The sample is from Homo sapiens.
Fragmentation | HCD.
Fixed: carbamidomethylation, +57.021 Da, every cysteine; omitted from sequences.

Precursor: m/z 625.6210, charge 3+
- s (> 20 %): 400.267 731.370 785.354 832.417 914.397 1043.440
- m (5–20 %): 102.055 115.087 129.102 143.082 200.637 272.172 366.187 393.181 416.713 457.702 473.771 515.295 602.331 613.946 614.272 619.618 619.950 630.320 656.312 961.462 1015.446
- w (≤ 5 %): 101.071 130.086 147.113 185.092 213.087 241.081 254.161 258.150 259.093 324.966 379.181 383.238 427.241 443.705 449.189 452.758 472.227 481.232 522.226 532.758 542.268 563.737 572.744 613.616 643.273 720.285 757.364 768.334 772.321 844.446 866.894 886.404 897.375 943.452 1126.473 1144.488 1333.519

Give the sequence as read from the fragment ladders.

The precursor, m/z 625.6210 with charge state 3+, has neutral mass 1873.841 Da.

For the y series, read from the C-terminus and start from water plus a proton (19.018):
y1 147.113: +128.095 = K
y3 400.267: +253.154 = a gap that fits P + R (order open)
y4 515.295: +115.028 = D
y5 630.320: +115.025 = D
y6 731.370: +101.050 = T
y7 832.417: +101.047 = T
y8 961.462: +129.045 = E
Subtracting the last y ion from MH+: 913.39 = unidentified residues

b series, read from the N-terminus, beginning at a proton (1.007):
b2 143.082: +142.075 = possibly A + A
b4 427.241: +284.159 = a gap that fits Q + R (order open)
b5 542.268: +115.027 = D
b6 656.312: +114.044 = N
b7 785.354: +129.042 = E
b8 914.397: +129.043 = E
b9 1043.440: +129.043 = E
b10 1144.488: +101.048 = T

The steps fix <gap 142.075><gap 284.159>DNEEETTDD<gap 253.154>K, where a mass stands for residues that they leave open.

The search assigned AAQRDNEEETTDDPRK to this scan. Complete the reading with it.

142.075: AA, 142.074 by calculation
284.159: QR, 284.160 by calculation
253.154: PR, 253.154 by calculation
Calculated mass 1873.840 Da; observed 1873.841 Da.

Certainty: 99%
Annotation:
- y3, 400.267
- b8, 914.397
- b7, 785.354
- y7, 832.417
- y6, 731.370
- b9, 1043.440
- E immonium, 102.055
- y7²⁺, 416.713
- p-NH3³⁺, 619.950
- y5, 630.320
- y8, 961.462
- b8²⁺, 457.702
- b6, 656.312
- y6²⁺, 366.187
- a2, 115.087
- p-H2O³⁺, 619.618
- b2, 143.082
- y1-H2O, 129.102
- y3²⁺, 200.637
- b11-H2O²⁺, 614.272
- b7²⁺, 393.181
- y4, 515.295
- a9, 1015.446
- b10, 1144.488
- b9²⁺, 522.226
- b5, 542.268
- y4²⁺, 258.150
- internal PR, 254.161
- internal EE-H2O, 241.081
- a8, 886.404
- a7, 757.364
- b8-NH3²⁺, 449.189
- y8-H2O²⁺, 472.227
- y14²⁺, 866.894
- y8²⁺, 481.232
- y3-NH3, 383.238
- b10²⁺, 572.744
- internal EE, 259.093
- Q immonium, 101.071
- b7-NH3, 768.334
- b10-H2O²⁺, 563.737
- b8-NH3, 897.375
- b10-H2O, 1126.473
- y1, 147.113
- internal DP-CO, 185.092
- y1-NH3, 130.086
- internal DP, 213.087
- y8-H2O, 943.452
- b4, 427.241